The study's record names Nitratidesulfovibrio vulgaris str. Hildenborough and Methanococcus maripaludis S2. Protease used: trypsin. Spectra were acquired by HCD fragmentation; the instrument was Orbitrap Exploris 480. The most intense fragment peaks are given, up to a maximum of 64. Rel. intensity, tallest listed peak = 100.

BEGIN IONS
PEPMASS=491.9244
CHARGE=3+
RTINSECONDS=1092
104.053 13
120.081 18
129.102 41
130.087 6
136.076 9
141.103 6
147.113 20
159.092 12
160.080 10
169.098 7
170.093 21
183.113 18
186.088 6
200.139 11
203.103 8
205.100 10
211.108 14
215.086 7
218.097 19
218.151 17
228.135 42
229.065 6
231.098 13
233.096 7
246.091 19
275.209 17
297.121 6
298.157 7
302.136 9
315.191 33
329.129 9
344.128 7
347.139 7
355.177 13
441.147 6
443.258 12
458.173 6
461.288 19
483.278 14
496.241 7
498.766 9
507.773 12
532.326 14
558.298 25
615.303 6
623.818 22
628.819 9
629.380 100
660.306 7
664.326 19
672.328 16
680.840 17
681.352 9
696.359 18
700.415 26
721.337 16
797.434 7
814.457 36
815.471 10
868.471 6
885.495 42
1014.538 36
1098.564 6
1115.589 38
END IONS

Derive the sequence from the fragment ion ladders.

The neutral mass of the precursor (m/z 491.9244, 3+) is 1472.751 Da.

y ladder, starting at 19.018 for water plus a proton, read from the C-terminus:
y1 147.113: +128.095 = K
y2 275.209: +128.096 = K
y3 461.288: +186.079 = W
y4 532.326: +71.038 = A
y5 629.380: +97.054 = P
y6 700.415: +71.035 = A
y7 814.457: +114.042 = N
y8 885.495: +71.038 = A
y9 1014.538: +129.043 = E
y10 1115.589: +101.051 = T
Going from the last y ion to the whole peptide (MH+): 358.17 = a gap that this step does not resolve

The b-ion series, read from the N-terminus, with a start of 1.007 (one proton):
b2 228.135: +227.128 = a gap (could be A + R, or L/I + N, or Q + V, in either order)
b 660.306: +432.171 = a gap that this step does not resolve

Joining the ladders at b 228.135 and y 1115.589: 131.04 = M

Putting the steps together: [227.128]MTEANAPAWKK. This is not a full sequence.

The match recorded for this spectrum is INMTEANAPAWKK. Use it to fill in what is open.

Gap 227.128 -> IN (227.127)
Calculated mass 1472.745 Da; observed 1472.751 Da.

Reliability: firm
Interpreted peaks: 629.38 [y5], 885.50 [y8], 228.14 [b2], 129.10 [y1-H2O], 1115.59 [y10], 814.46 [y7], 1014.54 [y9], 315.19 [y5(2+)], 700.42 [y6], 558.30 [y10(2+)], 623.82 [y11(2+)], 147.11 [y1], 461.29 [y3], 218.10 [int. NM-CO], 246.09 [int. NM], 664.33 [b12(2+)], 680.84 [y12(2+)], 275.21 [y2], 672.33 [y12-NH3(2+)], 532.33 [y4], 211.11 [b2-NH3], 104.05 [immonium M], 231.10 [int. TE], 355.18 [int. PAW], 507.77 [y9(2+)], 159.09 [immonium W], 200.14 [a2], 205.10 [int. MT-CO], 498.77 [y9-H2O(2+)], 302.14 [int. TEA], 329.13 [int. NMT-H2O], 203.10 [int. TE-CO], 347.14 [int. NMT], 233.10 [int. MT], 660.31 [b6], 169.10 [int. AP], 215.09 [int. MT-H2O], 797.43 [y7-NH3], 1098.56 [y10-NH3], 130.09 [y1-NH3], 186.09 [int. AN], 868.47 [y8-NH3], 615.30 [y11-NH3(2+)], 141.10 [int. AP-CO]